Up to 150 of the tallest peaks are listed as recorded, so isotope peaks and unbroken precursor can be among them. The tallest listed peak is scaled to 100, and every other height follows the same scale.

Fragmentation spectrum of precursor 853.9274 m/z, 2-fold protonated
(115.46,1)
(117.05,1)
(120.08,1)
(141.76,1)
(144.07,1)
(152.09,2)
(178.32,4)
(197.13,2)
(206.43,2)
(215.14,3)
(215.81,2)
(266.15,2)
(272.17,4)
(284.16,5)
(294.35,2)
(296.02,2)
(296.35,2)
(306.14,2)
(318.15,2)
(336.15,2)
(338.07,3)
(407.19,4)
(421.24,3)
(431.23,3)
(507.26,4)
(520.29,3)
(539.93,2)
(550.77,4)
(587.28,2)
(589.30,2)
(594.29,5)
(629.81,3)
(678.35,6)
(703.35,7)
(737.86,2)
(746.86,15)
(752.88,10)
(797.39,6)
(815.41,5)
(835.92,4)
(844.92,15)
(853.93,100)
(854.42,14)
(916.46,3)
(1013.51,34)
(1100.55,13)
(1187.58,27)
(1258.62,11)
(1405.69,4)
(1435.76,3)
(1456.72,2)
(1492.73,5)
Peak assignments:
272.17 y2 +PR
678.35 y6
815.41 y7 +H
916.46 y8 +T
1013.51 y9 +P
507.26 y9++
1100.55 y10 +S
550.77 y10++
1258.62 y12 +AS
629.81 y12++
1405.69 y13 +F
703.35 y13++
1492.73 y14 +S
746.86 y14++
797.39 y15++ +T
215.14 b2 +LT
1187.58 b12
594.29 b12++
737.86 y14-H2O++
197.13 b2-H2O
284.16 b3-H2O
431.23 b4-H2O
589.30 b6-H2O
844.92 precursor-H2O++
853.93 precursor++
306.14 int(SFA)
407.19 int(TSFA)
120.08 imm(F)
854.42 precursor++ M+1
Suggested sequence: LTSFASSPTHSATFPR
Estimated confidence: 0.99
Mods: none
Formula: C76H115N21O24
Calculated mass: 1705.8424 Da
Mass error: -1.3 ppm
Share of listed intensity explained: 84%
Bonds covered: 11 of 15
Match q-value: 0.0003
Precursor neutral mass: 1705.840 Da
Residues whose order the peaks leave open: A5-S6, S11-A12, T13-F14, P15-R16

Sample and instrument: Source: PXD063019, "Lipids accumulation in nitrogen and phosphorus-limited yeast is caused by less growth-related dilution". Species listed for the study: Yarrowia lipolytica and Rhodotorula toruloides. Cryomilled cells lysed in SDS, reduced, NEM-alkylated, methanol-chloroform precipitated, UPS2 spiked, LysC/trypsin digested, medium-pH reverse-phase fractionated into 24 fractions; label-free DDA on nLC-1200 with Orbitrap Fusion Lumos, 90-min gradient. Recorded for this sample: strain: IFO0880; material: cells; method: label-free data-dependent acquisition, Orbitrap Fusion Lumos. The peptides come from proteins digested with trypsin. The experiment used HCD for fragmentation.